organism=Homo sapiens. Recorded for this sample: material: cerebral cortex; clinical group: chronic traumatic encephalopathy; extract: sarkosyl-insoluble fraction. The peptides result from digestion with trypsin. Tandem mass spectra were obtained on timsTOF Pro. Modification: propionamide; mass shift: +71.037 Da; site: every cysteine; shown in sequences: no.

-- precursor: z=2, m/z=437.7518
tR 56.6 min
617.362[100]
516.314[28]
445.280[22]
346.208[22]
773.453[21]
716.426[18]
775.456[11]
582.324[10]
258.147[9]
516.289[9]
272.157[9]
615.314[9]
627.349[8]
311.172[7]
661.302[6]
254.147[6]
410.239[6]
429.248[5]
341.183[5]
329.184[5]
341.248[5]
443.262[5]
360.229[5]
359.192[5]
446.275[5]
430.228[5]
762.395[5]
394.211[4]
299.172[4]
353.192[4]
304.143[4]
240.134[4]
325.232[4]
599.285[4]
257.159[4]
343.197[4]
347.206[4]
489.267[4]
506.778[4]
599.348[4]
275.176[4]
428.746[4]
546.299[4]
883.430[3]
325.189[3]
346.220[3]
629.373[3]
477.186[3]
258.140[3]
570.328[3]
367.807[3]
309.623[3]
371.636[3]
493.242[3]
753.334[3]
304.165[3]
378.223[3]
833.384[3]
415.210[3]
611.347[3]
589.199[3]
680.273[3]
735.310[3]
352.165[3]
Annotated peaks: y6 = 617.362, y5 = 516.314, y4 = 445.280, y3 = 346.208, y8 = 773.453, y7 = 716.426, b7-H2O = 582.324, b3 = 258.147, parent-NH3++ = 429.248, b4-H2O = 341.183, y3-NH3 = 329.184, b4 = 359.192, b5 = 430.228, int VAQ = 299.172, b3-H2O = 240.134, y2-H2O = 257.159, int TAVA = 343.197, y6-H2O = 599.348, y2 = 275.176, parent-H2O++ = 428.746, y8-H2O++ = 378.223
Proposed peptide: TGVTAVAQK 99%
Modifications: none
Molecular formula: C37H67N11O13
Monoisotopic mass: 873.4920 Da
Precursor error: -3.4 ppm
Intensity explained: 59%
Bond coverage: 7 of 8
Protein: Alpha-synuclein (SNCA, P37840)
Observed mass: 873.489 Da